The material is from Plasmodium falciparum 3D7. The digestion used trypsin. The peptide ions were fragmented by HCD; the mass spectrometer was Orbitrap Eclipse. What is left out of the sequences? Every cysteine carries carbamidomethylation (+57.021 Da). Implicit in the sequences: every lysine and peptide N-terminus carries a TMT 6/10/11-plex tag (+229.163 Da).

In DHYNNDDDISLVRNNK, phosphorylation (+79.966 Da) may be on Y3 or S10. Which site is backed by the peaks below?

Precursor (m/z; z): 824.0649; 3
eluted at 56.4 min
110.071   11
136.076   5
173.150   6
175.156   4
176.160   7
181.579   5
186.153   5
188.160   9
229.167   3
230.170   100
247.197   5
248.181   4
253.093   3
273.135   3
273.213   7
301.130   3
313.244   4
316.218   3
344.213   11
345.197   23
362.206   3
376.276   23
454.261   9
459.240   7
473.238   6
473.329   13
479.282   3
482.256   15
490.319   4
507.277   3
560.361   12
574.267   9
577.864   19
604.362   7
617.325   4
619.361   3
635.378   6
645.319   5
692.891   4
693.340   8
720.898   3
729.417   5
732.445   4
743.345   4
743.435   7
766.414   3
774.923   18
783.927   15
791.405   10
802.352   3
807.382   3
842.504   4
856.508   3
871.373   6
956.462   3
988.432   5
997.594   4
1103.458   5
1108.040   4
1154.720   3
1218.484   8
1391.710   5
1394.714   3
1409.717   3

Site: S10. Peptide: DHYNNDDDIS(+79.97)LVRNNK. On the basis of b3+ at 645.319, b7+ at 1103.458 and b8+ at 1218.484, the site that fits is S10, not Y3.

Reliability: near certain
Explained peaks: y1+ (376.276), y2+ (490.319), y3+ (604.362), b1+ (345.197), b2+ (482.256), b3+ (645.319), b6+ (988.432), b7+ (1103.458), b8+ (1218.484), y4-NH3+ (743.435), y5-NH3+ (842.504), y8-H3PO4+ (1154.720), y8-H3PO4++ (577.864), y9-H3PO4++ (635.378), y10-H3PO4++ (692.891), a2+ (454.261), a3+ (617.325), parent-H3PO4+++ (791.405), immonium H (110.071), immonium Y (136.076), whole tag (230.170)